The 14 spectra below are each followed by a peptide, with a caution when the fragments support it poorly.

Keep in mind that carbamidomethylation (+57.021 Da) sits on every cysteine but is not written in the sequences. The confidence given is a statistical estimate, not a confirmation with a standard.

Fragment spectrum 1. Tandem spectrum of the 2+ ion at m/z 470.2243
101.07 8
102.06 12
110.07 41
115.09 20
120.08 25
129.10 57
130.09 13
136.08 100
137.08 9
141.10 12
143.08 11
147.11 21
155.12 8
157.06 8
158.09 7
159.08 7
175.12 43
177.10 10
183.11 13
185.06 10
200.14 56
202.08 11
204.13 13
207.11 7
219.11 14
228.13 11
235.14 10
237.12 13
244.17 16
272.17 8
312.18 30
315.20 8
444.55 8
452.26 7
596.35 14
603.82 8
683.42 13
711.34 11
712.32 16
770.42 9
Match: [Acetyl]-KGLEQS[Phospho]R
Estimated probability: 0.95
Peak identities:
a1 143.08
y1-H2O 157.06
y1 175.12
a2 200.14
b2 228.13
y2-H3PO4 244.17
y5 712.32

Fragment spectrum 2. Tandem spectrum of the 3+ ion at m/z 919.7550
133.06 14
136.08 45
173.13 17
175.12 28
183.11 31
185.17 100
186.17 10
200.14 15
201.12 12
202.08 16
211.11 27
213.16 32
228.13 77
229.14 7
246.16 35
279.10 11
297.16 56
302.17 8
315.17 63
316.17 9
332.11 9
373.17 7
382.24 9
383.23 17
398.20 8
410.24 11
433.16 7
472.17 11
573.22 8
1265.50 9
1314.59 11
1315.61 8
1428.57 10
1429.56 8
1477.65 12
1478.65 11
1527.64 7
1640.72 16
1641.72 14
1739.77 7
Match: not identified

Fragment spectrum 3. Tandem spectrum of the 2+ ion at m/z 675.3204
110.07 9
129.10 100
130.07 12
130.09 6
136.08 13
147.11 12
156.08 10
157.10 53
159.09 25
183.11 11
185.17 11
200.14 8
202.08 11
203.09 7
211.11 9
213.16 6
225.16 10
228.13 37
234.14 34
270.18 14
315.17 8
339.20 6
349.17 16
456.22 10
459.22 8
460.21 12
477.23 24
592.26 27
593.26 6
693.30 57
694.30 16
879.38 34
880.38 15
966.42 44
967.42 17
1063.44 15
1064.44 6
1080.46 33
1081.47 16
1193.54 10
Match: unidentified

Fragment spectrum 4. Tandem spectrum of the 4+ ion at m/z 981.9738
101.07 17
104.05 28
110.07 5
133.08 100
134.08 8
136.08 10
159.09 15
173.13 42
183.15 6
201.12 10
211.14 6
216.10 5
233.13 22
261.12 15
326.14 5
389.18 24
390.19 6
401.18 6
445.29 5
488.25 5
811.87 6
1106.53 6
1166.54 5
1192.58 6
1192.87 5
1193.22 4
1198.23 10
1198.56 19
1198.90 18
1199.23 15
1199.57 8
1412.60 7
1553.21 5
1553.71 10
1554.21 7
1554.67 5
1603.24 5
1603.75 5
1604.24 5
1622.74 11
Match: no confident match

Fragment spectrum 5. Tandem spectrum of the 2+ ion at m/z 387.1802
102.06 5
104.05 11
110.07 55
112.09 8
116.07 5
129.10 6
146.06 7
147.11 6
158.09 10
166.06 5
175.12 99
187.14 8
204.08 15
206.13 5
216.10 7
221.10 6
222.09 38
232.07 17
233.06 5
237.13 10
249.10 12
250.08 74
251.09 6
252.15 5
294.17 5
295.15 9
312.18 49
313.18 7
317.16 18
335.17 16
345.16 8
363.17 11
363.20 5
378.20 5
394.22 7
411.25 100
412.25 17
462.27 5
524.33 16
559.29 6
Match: not identified

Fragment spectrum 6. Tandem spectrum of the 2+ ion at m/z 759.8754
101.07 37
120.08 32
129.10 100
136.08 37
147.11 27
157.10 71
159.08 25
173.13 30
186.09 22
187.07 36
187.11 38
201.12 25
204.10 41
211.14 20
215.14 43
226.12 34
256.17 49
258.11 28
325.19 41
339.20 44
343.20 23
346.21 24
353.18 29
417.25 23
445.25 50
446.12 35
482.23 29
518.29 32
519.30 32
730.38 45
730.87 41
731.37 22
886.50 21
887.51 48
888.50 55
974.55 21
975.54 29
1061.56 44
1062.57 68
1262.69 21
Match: none found

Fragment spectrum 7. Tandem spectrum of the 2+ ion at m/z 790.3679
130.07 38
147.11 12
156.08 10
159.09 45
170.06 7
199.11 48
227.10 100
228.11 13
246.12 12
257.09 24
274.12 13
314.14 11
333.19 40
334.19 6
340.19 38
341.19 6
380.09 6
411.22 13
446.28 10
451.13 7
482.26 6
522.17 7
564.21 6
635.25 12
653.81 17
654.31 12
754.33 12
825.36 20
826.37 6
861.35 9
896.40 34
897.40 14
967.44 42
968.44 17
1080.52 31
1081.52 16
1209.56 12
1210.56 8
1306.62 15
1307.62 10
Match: unknown

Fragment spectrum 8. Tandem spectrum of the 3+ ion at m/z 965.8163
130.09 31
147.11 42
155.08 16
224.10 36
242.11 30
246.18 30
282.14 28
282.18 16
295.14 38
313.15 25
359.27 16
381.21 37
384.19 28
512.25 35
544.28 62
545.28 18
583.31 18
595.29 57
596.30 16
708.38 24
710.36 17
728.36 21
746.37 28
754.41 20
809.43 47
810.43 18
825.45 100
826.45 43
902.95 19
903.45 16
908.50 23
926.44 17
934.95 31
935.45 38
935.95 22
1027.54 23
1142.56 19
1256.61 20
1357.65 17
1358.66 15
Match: unknown

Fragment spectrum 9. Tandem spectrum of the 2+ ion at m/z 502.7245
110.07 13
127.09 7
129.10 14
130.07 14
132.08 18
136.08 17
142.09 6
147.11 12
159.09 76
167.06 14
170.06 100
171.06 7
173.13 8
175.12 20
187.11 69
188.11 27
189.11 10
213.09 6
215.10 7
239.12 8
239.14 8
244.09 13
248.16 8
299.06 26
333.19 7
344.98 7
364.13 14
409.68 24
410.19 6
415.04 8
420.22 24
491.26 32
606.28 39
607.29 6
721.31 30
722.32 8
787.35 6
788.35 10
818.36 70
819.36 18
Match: [Acetyl]-LKDDY[Phospho]TK
Estimated probability: 0.98
Peak identities:
y1-H2O 129.10
y1 147.11
y2 248.16
y3 491.26
y4 606.28
y4 isotope 607.29
y5 721.31
y5 isotope 722.32

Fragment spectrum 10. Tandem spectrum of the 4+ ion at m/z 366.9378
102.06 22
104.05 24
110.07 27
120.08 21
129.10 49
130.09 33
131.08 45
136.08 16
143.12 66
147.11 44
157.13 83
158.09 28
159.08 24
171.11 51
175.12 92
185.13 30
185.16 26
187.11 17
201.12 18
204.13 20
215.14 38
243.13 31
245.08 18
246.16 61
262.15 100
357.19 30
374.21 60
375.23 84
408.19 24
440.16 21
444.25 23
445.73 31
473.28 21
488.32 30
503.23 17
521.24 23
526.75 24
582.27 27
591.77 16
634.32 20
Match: unknown

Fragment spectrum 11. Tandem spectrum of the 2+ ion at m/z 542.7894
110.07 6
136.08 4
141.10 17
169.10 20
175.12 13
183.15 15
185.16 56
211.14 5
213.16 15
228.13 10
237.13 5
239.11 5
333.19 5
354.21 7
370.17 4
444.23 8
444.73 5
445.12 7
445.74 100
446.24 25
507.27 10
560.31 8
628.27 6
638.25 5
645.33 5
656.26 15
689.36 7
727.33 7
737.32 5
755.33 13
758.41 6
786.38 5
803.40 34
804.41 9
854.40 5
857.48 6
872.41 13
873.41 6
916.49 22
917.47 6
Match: S[Phospho]NFIVRLR
Estimated probability: 0.99
Peak identities:
y1 175.12
y5 656.26
y6-NH3 786.38
y6 803.40
y6 isotope 804.41

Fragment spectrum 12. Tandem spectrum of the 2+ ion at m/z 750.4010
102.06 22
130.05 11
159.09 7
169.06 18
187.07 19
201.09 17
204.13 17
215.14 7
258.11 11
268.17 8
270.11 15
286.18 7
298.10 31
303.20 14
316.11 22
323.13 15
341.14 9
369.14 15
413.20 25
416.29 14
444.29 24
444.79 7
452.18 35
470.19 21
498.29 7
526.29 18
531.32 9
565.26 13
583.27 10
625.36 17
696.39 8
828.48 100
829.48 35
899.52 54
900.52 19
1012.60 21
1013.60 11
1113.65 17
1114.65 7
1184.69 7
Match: none found

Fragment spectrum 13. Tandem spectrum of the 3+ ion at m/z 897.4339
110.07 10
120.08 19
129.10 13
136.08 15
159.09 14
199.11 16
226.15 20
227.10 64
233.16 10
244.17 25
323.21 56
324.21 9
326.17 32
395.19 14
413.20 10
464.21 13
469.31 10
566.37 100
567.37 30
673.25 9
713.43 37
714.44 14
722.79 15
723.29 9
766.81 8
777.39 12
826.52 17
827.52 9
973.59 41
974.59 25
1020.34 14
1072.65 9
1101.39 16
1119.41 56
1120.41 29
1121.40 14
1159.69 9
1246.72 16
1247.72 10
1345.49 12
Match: not identified

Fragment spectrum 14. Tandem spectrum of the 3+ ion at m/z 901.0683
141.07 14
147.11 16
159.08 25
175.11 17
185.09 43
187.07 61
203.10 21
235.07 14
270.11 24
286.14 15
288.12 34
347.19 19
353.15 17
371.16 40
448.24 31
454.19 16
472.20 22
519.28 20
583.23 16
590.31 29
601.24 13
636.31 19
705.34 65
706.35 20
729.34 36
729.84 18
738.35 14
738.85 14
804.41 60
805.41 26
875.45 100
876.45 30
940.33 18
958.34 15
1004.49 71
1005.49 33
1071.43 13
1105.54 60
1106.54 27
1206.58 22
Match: not identified

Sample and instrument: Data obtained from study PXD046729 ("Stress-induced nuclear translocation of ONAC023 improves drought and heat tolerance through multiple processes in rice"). The sample analysed here came from Oryza sativa. The study asks how the rice NAC transcription factor ONAC023 is moved into the nucleus under drought and heat stress. Anti-FLAG immunoprecipitation followed by mass spectrometry was done on seedlings of a line overexpressing FLAG-tagged ONAC023 and on wild-type seedlings, after drought or heat stress, in two repeats, to find interacting proteins. Instrument of acquisition: LTQ Orbitrap Velos. Fragments were measured at unit resolution, so match them within 0.5 m/z.